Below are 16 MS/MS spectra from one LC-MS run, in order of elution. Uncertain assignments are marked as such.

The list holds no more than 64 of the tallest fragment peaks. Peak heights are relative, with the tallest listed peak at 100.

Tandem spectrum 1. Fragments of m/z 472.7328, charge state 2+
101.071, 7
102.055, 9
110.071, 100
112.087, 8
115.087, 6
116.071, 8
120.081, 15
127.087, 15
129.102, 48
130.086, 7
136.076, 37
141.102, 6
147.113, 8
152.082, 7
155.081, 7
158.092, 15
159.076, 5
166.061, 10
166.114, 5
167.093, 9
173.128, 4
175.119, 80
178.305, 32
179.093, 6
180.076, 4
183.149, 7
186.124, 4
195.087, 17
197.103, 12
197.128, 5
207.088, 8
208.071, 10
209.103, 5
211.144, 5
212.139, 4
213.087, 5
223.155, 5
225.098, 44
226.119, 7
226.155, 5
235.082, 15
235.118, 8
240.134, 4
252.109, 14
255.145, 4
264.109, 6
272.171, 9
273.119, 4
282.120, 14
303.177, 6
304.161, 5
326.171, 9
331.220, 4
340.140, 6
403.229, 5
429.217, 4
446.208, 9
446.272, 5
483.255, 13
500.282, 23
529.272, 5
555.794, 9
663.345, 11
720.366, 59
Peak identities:
* 175.12 = y1
* 403.23 = y3
* 500.28 = y4
* 663.35 = y5
* 720.37 = y6
* 429.22 = y7++
* 225.10 = b2
* 282.12 = b3
* 158.09 = y1-NH3
* 273.12 = y2-NH3
* 483.26 = y4-NH3
* 207.09 = b2-H2O
* 264.11 = b3-H2O
* 197.10 = a2
* 167.09 = internal HG-CO
* 183.15 = internal PL-CO
* 195.09 = internal HG
* 211.14 = internal PL
* 326.17 = internal PLD
* 110.07 = immonium H
* 112.09 = immonium R-NH3
* 136.08 = immonium Y
Putative peptide: SHGYPLDR (confident, 99%)
PTMs: none | Chemical formula: C41H61N13O13 | Mass error: -0.1 ppm | Bonds covered: 6 of 7

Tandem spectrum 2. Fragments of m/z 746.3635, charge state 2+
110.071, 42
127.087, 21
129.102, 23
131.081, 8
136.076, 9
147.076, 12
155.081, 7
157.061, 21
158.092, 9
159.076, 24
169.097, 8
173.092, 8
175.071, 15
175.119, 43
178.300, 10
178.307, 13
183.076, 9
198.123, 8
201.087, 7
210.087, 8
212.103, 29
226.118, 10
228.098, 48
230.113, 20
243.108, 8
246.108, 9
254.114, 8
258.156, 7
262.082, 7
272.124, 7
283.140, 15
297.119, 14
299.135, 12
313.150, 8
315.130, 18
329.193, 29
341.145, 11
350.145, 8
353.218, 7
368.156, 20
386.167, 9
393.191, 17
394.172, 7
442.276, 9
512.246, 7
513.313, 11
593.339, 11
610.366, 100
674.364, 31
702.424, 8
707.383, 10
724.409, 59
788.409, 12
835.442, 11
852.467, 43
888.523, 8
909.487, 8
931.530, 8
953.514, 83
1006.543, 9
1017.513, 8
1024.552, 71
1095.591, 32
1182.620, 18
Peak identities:
* 175.12 = y1
* 393.19 = y3
* 674.36 = y6
* 788.41 = y7
* 1017.51 = y9
* 175.07 = b2
* 246.11 = b3
* 158.09 = y1-NH3
* 258.16 = y2-CH4SO
* 329.19 = y3-CH4SO
* 442.28 = y4-CH4SO
* 513.31 = y5-CH4SO
* 610.37 = y6-CH4SO
* 724.41 = y7-CH4SO
* 852.47 = y8-CH4SO
* 953.51 = y9-CH4SO
* 1024.55 = y10-CH4SO
* 1095.59 = y11-CH4SO
* 1182.62 = y12-CH4SO
* 157.06 = b2-H2O
* 228.10 = b3-H2O
* 315.13 = b4-H2O
* 386.17 = b5-H2O
* 147.08 = a2
* 212.10 = internal ASA-H2O
* 230.11 = internal ASA
* 283.14 = internal NPA
* 353.22 = internal PAIA
Putative peptide: SSASAATQNPAIAM(ox)R (confident, 99%)
PTMs: oxidation on M14 | Chemical formula: C59H102N20O23S | Mass error: -1.5 ppm | Bonds covered: 7 of 14

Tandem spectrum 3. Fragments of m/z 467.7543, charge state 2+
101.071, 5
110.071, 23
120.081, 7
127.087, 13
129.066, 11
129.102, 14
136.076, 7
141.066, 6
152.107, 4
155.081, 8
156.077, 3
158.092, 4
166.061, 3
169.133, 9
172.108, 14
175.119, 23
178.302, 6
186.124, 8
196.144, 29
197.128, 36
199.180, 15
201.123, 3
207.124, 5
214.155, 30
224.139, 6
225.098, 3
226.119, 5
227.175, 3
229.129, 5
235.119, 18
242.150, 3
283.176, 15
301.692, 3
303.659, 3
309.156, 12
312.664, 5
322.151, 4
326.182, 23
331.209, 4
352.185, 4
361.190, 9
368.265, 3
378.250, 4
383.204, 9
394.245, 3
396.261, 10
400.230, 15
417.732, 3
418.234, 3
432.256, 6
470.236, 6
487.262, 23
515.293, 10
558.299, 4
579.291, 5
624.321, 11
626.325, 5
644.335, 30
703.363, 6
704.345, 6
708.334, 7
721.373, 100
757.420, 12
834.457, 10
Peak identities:
* 175.12 = y1
* 331.21 = y3
* 432.26 = y4
* 579.29 = y5
* 708.33 = y6
* 227.18 = b2
* 158.09 = y1-NH3
* 515.29 = y5-CH4SO
* 644.34 = y6-CH4SO
* 757.42 = y7-CH4SO
* 199.18 = a2
Putative peptide: LLEM(ox)TGVR (probable, 90%)
PTMs: oxidation on M4 | Chemical formula: C39H71N11O13S | Mass error: -1.4 ppm | Bonds covered: 5 of 7

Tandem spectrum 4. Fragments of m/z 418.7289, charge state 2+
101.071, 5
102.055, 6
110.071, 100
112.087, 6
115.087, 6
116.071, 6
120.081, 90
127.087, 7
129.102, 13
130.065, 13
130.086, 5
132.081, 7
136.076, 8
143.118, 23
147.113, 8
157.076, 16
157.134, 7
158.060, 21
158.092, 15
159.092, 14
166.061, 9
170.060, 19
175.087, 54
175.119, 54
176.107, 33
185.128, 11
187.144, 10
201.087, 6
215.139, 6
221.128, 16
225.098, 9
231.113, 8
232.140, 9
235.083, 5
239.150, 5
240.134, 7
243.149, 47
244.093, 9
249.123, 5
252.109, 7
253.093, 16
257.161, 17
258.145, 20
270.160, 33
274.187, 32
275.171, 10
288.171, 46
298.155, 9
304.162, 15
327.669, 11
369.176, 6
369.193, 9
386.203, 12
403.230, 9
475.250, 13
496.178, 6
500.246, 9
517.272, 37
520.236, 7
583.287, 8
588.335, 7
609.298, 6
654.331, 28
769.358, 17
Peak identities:
* 147.11 = y1
* 275.17 = y2
* 475.25 = y4
* 588.34 = y5
* 249.12 = b2
* 129.10 = y1-H2O
* 130.09 = y1-NH3
* 257.16 = y2-H2O
* 258.15 = y2-NH3
* 386.20 = y3-H2O
* 231.11 = b2-H2O
* 221.13 = a2
* 101.07 = immonium Q
* 102.06 = immonium E
* 120.08 = immonium F
Putative peptide: FTLAEQK (probable, 95%)
PTMs: none | Chemical formula: C38H61N9O12 | Mass error: -0.9 ppm | Bonds covered: 4 of 6

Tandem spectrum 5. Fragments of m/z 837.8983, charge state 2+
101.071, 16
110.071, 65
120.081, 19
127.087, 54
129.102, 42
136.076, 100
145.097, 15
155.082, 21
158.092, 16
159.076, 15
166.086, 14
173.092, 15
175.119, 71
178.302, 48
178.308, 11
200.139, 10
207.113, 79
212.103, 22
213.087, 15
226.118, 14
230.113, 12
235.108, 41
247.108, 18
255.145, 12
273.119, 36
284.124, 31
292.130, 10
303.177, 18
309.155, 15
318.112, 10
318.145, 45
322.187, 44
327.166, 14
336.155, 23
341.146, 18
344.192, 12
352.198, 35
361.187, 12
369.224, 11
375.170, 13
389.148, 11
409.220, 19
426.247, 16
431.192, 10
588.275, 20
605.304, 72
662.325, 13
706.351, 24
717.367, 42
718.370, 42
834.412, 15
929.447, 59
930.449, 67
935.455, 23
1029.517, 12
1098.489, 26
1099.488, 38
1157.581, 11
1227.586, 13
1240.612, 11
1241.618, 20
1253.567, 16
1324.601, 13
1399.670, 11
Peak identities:
* 175.12 = y1
* 369.22 = y3
* 426.25 = y4
* 717.37 = y6
* 929.45 = y8
* 159.08 = b2
* 273.12 = b3
* 158.09 = y1-NH3
* 255.15 = y2-NH3
* 352.20 = y3-NH3
* 409.22 = y4-NH3
* 318.15 = internal YGP
* 341.15 = internal PDQ
* 375.17 = internal VM(ox)Q
* 101.07 = immonium Q
* 136.08 = immonium Y
* 930.45 = y8 M+1
Putative peptide: TGNVM(ox)QVPDQYGPPR (confident, 99%)
PTMs: oxidation on M5 | Chemical formula: C71H111N21O24S | Mass error: -0.7 ppm | Bonds covered: 7 of 14

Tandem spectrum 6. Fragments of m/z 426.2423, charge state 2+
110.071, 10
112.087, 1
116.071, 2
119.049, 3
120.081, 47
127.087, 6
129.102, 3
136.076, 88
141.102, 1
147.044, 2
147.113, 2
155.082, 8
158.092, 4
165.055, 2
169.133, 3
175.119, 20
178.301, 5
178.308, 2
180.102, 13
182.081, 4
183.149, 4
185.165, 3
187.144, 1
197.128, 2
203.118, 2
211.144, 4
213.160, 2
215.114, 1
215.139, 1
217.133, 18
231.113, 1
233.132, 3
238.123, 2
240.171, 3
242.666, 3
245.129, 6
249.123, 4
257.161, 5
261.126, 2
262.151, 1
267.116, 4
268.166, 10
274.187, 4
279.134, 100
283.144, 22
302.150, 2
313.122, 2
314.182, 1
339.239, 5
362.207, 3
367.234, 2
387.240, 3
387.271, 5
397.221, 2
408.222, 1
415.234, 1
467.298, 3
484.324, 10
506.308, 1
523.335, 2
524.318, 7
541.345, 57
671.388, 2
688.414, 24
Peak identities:
* 175.12 = y1
* 274.19 = y2
* 387.27 = y3
* 484.32 = y4
* 242.67 = y4++
* 541.35 = y5
* 688.41 = y6
* 158.09 = y1-NH3
* 257.16 = y2-NH3
* 467.30 = y4-NH3
* 524.32 = y5-NH3
* 671.39 = y6-NH3
* 283.14 = a2
* 127.09 = internal GP-CO
* 155.08 = internal GP
* 183.15 = internal PL-CO
* 185.17 = internal LV-CO
* 211.14 = internal PL
* 213.16 = internal LV
* 268.17 = internal GPL
* 302.15 = internal FGP
* 367.23 = internal GPLV
* 415.23 = internal FGPL
* 112.09 = immonium R-NH3
* 120.08 = immonium F
* 136.08 = immonium Y
Putative peptide: YFGPLVR (confident, 99%)
PTMs: none | Chemical formula: C42H62N10O9 | Mass error: -0.1 ppm | Bonds covered: 6 of 6

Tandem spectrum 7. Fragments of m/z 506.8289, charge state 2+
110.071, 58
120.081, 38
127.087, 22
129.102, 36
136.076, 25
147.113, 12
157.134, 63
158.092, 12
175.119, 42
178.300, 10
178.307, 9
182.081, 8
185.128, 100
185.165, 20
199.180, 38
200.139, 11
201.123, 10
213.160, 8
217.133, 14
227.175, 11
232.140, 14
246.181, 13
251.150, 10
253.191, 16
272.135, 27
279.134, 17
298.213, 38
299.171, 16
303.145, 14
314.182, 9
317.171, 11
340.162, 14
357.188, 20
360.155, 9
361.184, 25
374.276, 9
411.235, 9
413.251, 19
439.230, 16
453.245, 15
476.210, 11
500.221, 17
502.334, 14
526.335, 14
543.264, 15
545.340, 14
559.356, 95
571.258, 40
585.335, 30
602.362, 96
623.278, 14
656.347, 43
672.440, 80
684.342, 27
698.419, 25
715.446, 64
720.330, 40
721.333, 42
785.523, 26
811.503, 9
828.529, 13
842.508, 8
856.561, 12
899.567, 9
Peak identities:
* 147.11 = y1
* 246.18 = y2
* 374.28 = y3
* 672.44 = y6
* 899.57 = y8
* 227.18 = b2
* 129.10 = y1-H2O
* 199.18 = a2
Putative peptide: IINVQAKVK (likely, 75%)

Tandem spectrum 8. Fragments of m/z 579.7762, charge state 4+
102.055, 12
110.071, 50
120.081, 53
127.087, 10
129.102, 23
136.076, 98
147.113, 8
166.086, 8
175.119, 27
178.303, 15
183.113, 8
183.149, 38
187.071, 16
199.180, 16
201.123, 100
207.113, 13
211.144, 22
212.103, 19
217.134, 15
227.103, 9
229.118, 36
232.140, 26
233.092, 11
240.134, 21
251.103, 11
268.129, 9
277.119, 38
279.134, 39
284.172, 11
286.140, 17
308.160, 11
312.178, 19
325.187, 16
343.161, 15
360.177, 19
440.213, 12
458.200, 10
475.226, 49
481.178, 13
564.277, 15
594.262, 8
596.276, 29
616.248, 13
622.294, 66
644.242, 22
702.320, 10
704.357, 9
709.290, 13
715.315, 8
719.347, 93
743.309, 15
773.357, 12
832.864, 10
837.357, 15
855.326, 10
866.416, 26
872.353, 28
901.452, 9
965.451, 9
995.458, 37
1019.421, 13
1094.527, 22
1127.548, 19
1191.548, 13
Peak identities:
* 147.11 = y1
* 284.17 = y2
* 837.36 = y6
* 965.45 = y7
* 1191.55 = y9
* 596.28 = y9++
* 832.86 = y14++
* 229.12 = b2
* 343.16 = b3
* 440.21 = b4
* 129.10 = y1-H2O
* 773.36 = y6-CH4SO
* 901.45 = y7-CH4SO
* 1127.55 = y9-CH4SO
* 564.28 = y9-CH4SO++
* 201.12 = a2
* 325.19 = internal LNP
* 102.06 = immonium E
* 110.07 = immonium H
* 136.08 = immonium Y
Putative peptide: DLNPLVGTAEDPEKYNEM(ox)HK (probable, 90%)
PTMs: oxidation on M18 | Chemical formula: C99H154N26O36S | Mass error: +0.7 ppm | Bonds covered: 9 of 19
Probably mixed in: YDNNHVEFPFNEGR, charge 3, m/z 579.93; its peaks: y1 175.12, y2 232.14, y4 475.23, y5 622.29, b5 644.24, y6 719.35, b6 743.31, y7 866.42, b7 872.35, y8 995.46, b8 1019.42, y9 1094.53

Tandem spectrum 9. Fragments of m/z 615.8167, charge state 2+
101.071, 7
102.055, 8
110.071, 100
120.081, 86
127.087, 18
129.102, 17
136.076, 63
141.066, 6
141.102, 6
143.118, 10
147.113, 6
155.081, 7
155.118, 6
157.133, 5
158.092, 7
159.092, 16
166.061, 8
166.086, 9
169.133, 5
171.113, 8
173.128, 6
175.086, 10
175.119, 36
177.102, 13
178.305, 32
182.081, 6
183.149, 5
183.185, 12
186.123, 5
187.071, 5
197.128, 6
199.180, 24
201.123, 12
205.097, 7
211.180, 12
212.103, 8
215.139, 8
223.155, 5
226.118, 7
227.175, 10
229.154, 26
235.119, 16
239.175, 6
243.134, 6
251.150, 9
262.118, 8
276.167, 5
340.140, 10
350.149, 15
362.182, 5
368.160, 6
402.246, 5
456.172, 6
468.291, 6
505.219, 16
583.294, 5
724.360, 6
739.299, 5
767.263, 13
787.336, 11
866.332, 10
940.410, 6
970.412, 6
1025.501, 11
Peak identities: no assignments
Putative peptide: unknown

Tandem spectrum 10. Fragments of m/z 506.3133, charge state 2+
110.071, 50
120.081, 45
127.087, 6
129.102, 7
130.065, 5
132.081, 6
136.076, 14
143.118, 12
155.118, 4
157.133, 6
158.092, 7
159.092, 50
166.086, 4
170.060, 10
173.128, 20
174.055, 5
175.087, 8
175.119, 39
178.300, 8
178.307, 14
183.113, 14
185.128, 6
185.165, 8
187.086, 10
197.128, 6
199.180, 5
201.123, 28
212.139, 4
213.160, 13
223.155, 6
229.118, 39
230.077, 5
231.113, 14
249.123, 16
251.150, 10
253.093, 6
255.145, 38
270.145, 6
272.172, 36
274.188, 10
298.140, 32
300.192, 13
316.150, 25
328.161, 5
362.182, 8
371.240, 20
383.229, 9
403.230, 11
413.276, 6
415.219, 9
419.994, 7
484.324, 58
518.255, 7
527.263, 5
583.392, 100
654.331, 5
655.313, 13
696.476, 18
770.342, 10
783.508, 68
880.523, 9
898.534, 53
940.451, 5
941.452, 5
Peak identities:
* 175.12 = y1
* 272.17 = y2
* 371.24 = y3
* 898.53 = y8
* 413.28 = b4
* 158.09 = y1-NH3
* 255.15 = y2-NH3
* 880.52 = y8-H2O
* 199.18 = a2
Putative peptide: LLSVLDVPR (possible, 50%); alternatively LSLVLDVPR (unlikely, 20%)
These differ by one swap of neighbours.

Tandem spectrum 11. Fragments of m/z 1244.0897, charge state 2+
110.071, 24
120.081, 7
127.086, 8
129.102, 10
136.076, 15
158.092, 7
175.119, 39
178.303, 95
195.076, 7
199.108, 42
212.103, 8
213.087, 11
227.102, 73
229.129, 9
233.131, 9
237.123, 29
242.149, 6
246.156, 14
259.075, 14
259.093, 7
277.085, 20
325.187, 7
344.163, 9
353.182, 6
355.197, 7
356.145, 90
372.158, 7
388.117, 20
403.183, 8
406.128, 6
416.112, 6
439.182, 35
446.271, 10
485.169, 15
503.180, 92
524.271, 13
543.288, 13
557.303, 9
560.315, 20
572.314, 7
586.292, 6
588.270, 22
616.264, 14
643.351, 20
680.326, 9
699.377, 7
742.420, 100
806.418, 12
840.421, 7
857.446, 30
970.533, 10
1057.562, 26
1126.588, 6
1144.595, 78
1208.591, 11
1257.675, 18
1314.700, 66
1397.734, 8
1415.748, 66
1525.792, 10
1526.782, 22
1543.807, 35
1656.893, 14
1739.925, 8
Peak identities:
* 175.12 = y1
* 246.16 = y2
* 446.27 = y4
* 560.32 = y5
* 806.42 = y7
* 1208.59 = y11
* 158.09 = y1-NH3
* 229.13 = y2-NH3
* 543.29 = y5-NH3
* 643.35 = y6-CH4SO
* 742.42 = y7-CH4SO
* 857.45 = y8-CH4SO
* 970.53 = y9-CH4SO
* 1057.56 = y10-CH4SO
* 1144.60 = y11-CH4SO
* 1257.68 = y12-CH4SO
* 1314.70 = y13-CH4SO
* 1415.75 = y14-CH4SO
* 1543.81 = y15-CH4SO
* 1656.89 = y16-CH4SO
* 344.16 = b3-H2O
* 237.12 = a2
* 136.08 = immonium Y
Putative peptide: TYPEEM(ox)IQTGISSIDVM(ox)NSIAR (probable, 90%)
PTMs: oxidation on M6 and oxidation on M17 | Chemical formula: C104H171N27O39S2 | Mass error: -0.8 ppm | Bonds covered: 6 of 21

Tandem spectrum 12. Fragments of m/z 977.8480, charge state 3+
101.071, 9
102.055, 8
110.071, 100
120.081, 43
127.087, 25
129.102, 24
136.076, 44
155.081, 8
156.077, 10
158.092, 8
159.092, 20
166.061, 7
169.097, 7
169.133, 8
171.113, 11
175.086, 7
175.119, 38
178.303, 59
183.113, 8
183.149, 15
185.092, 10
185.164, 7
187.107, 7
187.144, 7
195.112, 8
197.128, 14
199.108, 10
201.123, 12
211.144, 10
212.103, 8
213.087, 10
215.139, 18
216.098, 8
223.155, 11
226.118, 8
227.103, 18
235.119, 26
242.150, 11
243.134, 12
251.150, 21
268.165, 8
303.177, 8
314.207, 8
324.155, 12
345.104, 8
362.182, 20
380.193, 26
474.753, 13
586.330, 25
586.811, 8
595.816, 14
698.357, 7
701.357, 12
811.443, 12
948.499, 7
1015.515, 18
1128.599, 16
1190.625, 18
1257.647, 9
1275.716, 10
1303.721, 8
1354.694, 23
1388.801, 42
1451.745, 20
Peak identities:
* 175.12 = y1
* 303.18 = y2
* 243.13 = b2
* 380.19 = b3
* 948.50 = b8
* 474.75 = b8++
* 1190.63 = b10
* 595.82 = b10++
* 1303.72 = b11
* 158.09 = y1-NH3
* 586.33 = y5-CH4SO
* 701.36 = y6-CH4SO
* 1015.52 = y9-CH4SO
* 1128.60 = y10-CH4SO
* 1257.65 = y11-CH4SO
* 1354.69 = y12-CH4SO
* 1451.75 = y13-CH4SO
* 362.18 = b3-H2O
* 586.81 = b10-H2O++
* 102.06 = a1
* 215.14 = a2
* 1275.72 = a11
* 324.16 = internal PPE
* 101.07 = immonium Q
* 110.07 = immonium H
Putative peptide: ELHLQGNRLELLPPEISNLDLM(ox)SQR (probable, 90%)
PTMs: oxidation on M22 | Chemical formula: C126H211N37O41S | Mass error: -2.1 ppm | Bonds covered: 7 of 24

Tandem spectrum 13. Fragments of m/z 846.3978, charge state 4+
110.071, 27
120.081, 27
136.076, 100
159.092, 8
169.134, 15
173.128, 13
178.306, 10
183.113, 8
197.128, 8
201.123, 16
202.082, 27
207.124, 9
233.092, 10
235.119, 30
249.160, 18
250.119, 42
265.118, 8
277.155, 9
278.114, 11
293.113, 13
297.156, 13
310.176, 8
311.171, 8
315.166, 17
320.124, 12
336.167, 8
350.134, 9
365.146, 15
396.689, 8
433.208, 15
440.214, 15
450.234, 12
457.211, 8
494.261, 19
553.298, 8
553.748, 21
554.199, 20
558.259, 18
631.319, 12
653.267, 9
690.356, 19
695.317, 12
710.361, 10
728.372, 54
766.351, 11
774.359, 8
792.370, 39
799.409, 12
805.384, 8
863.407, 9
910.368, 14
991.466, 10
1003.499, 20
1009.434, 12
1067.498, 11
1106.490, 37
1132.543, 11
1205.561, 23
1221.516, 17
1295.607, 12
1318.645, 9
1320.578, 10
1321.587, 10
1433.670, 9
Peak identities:
* 310.18 = y2
* 457.21 = y3
* 558.26 = y4
* 695.32 = y5
* 792.37 = y6
* 396.69 = y6++
* 863.41 = y7
* 1067.50 = y9
* 201.12 = b2
* 315.17 = b3
* 494.26 = y4-CH4SO
* 631.32 = y5-CH4SO
* 728.37 = y6-CH4SO
* 774.36 = y6-H2O
* 799.41 = y7-CH4SO
* 1003.50 = y9-CH4SO
* 1132.54 = y10-CH4SO
* 1295.61 = y11-CH4SO
* 183.11 = b2-H2O
* 297.16 = b3-H2O
* 173.13 = a2
* 311.17 = internal PVN
* 336.17 = internal PHT
* 350.13 = internal YEG
* 365.15 = internal SNY
* 440.21 = internal PVNE
* 553.30 = internal PVNEL
* 554.20 = internal HWDD
* 690.36 = internal PVNELH
* 110.07 = immonium H
* 120.08 = immonium F
* 136.08 = immonium Y
* 159.09 = immonium W
Putative peptide: LSNYLDPVNELHWDDVIYEGFAPHTM(ox)YK (probable, 90%)
PTMs: oxidation on M26 | Chemical formula: C156H220N36O47S | Mass error: -0.9 ppm | Bonds covered: 9 of 27

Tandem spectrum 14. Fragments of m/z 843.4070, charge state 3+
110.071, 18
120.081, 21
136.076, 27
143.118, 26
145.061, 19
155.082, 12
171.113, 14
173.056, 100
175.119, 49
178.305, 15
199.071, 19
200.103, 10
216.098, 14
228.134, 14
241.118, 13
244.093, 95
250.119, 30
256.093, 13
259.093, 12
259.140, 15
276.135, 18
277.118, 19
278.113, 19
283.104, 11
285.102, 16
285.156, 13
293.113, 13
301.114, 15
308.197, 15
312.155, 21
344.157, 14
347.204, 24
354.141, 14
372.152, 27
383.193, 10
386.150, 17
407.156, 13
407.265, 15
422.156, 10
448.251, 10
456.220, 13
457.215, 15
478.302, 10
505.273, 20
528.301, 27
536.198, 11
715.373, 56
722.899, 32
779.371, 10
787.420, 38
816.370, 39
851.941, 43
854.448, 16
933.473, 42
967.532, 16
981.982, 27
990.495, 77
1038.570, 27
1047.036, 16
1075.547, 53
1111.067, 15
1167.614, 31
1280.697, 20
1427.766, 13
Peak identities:
* 175.12 = y1
* 347.20 = y3
* 448.25 = y4
* 779.37 = y7
* 173.06 = b2
* 244.09 = b3
* 372.15 = b5
* 259.14 = y2-NH3
* 715.37 = y7-CH4SO
* 354.14 = b5-H2O
* 145.06 = a2
* 216.10 = a3
* 344.16 = a5
* 200.10 = internal GAA
* 285.16 = internal GIN
* 407.16 = internal NYE
* 422.16 = internal YEE
* 536.20 = internal NYEE
* 120.08 = immonium F
* 136.08 = immonium Y
Putative peptide: DGAAGINYEEFLEALRPSM(ox)TATR (probable, 85%)
PTMs: oxidation on M19 | Chemical formula: C108H170N30O38S | Mass error: -0.8 ppm | Bonds covered: 7 of 22

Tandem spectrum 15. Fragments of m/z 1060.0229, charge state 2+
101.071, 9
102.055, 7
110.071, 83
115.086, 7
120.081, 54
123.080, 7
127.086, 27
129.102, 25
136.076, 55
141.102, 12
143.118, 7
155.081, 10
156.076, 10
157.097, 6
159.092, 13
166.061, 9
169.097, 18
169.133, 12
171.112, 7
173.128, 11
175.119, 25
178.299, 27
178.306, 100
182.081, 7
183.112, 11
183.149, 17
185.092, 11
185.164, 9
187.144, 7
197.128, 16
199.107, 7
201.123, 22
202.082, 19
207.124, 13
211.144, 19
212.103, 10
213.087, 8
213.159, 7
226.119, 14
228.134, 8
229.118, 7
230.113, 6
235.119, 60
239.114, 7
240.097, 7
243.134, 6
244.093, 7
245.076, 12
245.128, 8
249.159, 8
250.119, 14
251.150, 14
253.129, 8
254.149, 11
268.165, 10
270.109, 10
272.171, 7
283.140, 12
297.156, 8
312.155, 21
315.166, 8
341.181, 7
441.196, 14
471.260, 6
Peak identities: no assignments
Putative peptide: not identified

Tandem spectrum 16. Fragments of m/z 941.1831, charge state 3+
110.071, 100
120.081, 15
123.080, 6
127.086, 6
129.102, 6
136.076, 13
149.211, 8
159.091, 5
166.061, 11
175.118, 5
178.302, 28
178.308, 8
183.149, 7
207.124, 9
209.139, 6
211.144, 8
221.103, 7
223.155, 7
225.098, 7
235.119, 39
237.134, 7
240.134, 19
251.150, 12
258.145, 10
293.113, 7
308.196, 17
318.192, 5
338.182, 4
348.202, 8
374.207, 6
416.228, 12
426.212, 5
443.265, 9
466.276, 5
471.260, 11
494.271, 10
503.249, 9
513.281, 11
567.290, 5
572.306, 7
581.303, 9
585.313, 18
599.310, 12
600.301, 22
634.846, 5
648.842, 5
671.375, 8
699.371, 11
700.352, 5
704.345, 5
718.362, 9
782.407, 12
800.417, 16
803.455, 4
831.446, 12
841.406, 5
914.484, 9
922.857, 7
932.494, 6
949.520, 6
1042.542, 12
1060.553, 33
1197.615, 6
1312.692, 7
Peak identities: no assignments
Putative peptide: none found

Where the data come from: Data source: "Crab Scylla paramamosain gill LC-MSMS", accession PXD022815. This sample is of Scylla paramamosain origin. Label-free proteomics of mud crab gills to study responses to low (5 ppt) and high (33 ppt) salinity compared with 25 ppt control, after 6 hours and 10 days of exposure. Three individuals per group were sampled. Digestion enzyme: trypsin. Instrument: Orbitrap Fusion Lumos, HCD.